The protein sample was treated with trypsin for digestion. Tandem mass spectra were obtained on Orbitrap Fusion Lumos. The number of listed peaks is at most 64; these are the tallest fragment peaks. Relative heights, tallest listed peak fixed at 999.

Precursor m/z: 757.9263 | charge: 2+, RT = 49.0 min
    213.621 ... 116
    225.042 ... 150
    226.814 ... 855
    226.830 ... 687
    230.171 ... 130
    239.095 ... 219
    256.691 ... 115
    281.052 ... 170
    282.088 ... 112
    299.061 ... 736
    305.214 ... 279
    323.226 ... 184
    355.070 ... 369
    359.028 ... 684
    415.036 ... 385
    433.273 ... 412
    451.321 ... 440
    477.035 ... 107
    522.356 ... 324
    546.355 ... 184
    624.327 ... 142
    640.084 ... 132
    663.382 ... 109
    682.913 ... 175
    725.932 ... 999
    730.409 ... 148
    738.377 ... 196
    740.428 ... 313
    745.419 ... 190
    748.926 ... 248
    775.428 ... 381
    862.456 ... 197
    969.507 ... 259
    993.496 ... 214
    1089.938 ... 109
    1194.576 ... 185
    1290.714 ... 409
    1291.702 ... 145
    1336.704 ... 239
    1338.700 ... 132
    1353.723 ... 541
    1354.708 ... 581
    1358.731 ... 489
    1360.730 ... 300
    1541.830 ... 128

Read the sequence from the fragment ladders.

Precursor (2+) at m/z 757.9263: neutral mass 1513.838 Da.

y series, reading in from the C-terminus, initial value water plus a proton (19.018):
y1 451.321: +432.303 = K(+304.21)
y2 522.356: +71.035 = A
y4 740.428: +218.072 = a gap that could be A + M(+15.99), or M + S
y6 969.507: +229.079 = a gap that could be D + N
What is left from the last y ion to MH+: 545.34 = a gap that could be L/I + Q, after taking off the terminal +304.21

b series read N-terminus first; origin at a proton (1.007):
b1 433.273: +432.266 = Q with the terminal +304.21
b2 546.355: +113.082 = L/I
b4 775.428: +229.073 = a gap that could be D + N
b5 862.456: +87.028 = S
b6 993.496: +131.040 = M
Gap between the last b ion and the whole peptide (MH+, less water): 503.34 = a gap that could be A + K(+304.21)

These steps get as far as (tmtpro)-QL<229.073>SMAK(tmtpro), leaving the gaps open. I and L are not distinguished.

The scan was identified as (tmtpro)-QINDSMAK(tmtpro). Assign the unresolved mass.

ND accounts for the 229.073 gap (calc. 229.070).
Whole peptide: calculated 1513.842 Da, measured 1513.838.

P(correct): 0.99
Annotation:
305.214,whole tag
433.273,b1
451.321,y1
522.356,y2
546.355,b2
740.428,y4
748.926,precursor-H2O 2+
775.428,b4
862.456,b5
969.507,y6
993.496,b6